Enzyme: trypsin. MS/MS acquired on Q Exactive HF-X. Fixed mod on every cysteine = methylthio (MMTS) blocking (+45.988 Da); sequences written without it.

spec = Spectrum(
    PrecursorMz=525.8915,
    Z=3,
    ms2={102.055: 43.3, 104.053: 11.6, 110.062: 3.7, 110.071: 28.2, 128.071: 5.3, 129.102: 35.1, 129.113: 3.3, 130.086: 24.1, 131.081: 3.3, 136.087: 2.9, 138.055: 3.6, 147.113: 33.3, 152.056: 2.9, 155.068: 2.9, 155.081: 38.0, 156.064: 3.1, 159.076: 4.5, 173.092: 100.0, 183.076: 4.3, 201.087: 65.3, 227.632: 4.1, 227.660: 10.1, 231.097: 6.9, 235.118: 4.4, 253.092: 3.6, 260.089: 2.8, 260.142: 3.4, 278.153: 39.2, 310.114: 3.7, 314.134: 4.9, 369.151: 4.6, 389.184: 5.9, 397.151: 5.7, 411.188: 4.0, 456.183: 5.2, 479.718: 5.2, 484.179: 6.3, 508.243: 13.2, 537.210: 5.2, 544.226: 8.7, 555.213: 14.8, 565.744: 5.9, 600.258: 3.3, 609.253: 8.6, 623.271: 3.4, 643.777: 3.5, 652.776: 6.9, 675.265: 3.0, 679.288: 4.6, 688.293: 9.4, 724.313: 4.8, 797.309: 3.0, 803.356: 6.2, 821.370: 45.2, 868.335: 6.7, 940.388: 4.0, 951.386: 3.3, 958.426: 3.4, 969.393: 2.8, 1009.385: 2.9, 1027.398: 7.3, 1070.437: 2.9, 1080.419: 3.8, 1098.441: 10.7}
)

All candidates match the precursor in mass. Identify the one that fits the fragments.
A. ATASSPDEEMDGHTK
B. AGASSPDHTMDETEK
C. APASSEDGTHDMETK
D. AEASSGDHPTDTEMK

Answer: D

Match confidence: 99%
Explained peaks:
m/z 102.06: imm(E)
m/z 104.05: imm(M)
m/z 110.07: imm(H)
m/z 129.10: y1-H2O
m/z 130.09: y1-NH3
m/z 131.08: internal-AS-CO
m/z 147.11: y1
m/z 159.08: internal-AS
m/z 173.09: a2
m/z 183.08: b2-H2O
m/z 201.09: b2
m/z 231.10: internal-TE
m/z 235.12: internal-HP
m/z 253.09: internal-DH
m/z 260.09: internal-SGD
m/z 260.14: y2-H2O
m/z 278.15: y2
m/z 310.11: internal-GDH
m/z 314.13: internal-PTD
m/z 369.15: b8-H2O++
m/z 389.18: y3-H2O
m/z 411.19: y7++
m/z 479.72: y8++
m/z 508.24: y4
m/z 544.23: internal-PTDTE
m/z 565.74: y10++
m/z 600.26: y11-H2O++
m/z 609.25: y11++
m/z 623.27: y5
m/z 643.78: y12-H2O++
m/z 652.78: y12++
m/z 675.27: internal-PTDTEM
m/z 679.29: y13-H2O++
m/z 688.29: y13++
m/z 724.31: y6
m/z 803.36: y7-H2O
m/z 821.37: y7
m/z 958.43: y8